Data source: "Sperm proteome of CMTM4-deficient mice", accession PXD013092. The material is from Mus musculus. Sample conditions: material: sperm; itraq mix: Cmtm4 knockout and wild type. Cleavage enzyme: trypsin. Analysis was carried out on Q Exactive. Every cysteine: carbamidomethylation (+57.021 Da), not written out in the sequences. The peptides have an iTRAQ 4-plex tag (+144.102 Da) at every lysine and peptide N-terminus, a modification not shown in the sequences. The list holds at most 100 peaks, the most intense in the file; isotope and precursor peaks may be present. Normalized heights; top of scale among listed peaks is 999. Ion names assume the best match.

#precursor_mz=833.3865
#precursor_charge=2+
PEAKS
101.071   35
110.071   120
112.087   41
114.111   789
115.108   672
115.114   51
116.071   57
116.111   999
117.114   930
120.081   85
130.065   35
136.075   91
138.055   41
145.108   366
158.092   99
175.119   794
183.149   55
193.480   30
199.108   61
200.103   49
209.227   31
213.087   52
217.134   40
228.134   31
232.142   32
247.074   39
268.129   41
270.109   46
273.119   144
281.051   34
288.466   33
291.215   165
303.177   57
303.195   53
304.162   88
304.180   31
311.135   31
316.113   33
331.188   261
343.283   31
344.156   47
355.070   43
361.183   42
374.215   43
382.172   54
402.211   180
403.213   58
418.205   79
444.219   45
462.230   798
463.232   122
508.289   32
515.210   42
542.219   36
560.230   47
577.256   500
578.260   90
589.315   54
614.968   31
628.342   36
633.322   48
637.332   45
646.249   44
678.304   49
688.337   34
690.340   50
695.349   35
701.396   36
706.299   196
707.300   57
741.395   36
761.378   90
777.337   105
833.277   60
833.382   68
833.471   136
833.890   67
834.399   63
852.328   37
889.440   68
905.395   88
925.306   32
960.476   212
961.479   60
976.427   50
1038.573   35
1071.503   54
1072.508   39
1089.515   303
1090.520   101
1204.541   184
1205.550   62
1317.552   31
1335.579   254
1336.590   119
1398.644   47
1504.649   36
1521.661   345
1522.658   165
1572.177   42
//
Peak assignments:
m/z 101.071: imm Q
m/z 112.087: imm R-NH3
m/z 114.111: reporter ion
m/z 115.108: reporter ion
m/z 115.114: reporter ion
m/z 116.111: reporter ion
m/z 117.114: reporter ion
m/z 145.108: whole tag
m/z 158.092: y1-NH3
m/z 175.119: y1
m/z 200.103: int(AQ)
m/z 247.074: int(MD)
m/z 273.119: y2-NH3
m/z 303.195: a1
m/z 316.113: int(DEA)
m/z 331.188: b1
m/z 344.156: y3-NH3
m/z 361.183: y3
m/z 444.219: b2-H2O
m/z 462.230: b2
m/z 463.232: b2 isotope
m/z 560.230: y5-NH3
m/z 577.256: b3
m/z 578.260: b3 isotope
m/z 678.304: a4
m/z 690.340: y6
m/z 706.299: b4
m/z 707.300: b4 isotope
m/z 761.378: y7
m/z 777.337: b5
m/z 833.382: precursor^2+
m/z 833.890: precursor^2+ isotope
m/z 834.399: precursor^2+ 2nd isotope
m/z 889.440: y8
m/z 905.395: b6
m/z 960.476: y9
m/z 961.479: y9 isotope
m/z 976.427: b7
m/z 1071.503: b8-H2O
m/z 1072.508: b8-H2O isotope
m/z 1089.515: b8
m/z 1090.520: b8 isotope
m/z 1204.541: b9
m/z 1205.550: b9 isotope
m/z 1335.579: y12
m/z 1336.590: y12 isotope
Likeliest peptide: WMDEAQALDTADR
Estimated probability: 0.99
Molecular formula: C67[13C]3H108N19[15N]O25S
Calculated monoisotopic mass: 1664.7586 Da
Precursor mass error: -0.1 ppm
Intensity explained: 74%
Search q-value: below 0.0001
Organism: Mus musculus
Neutral mass: 1664.758 Da
Residues whose order the peaks leave open: A11-D12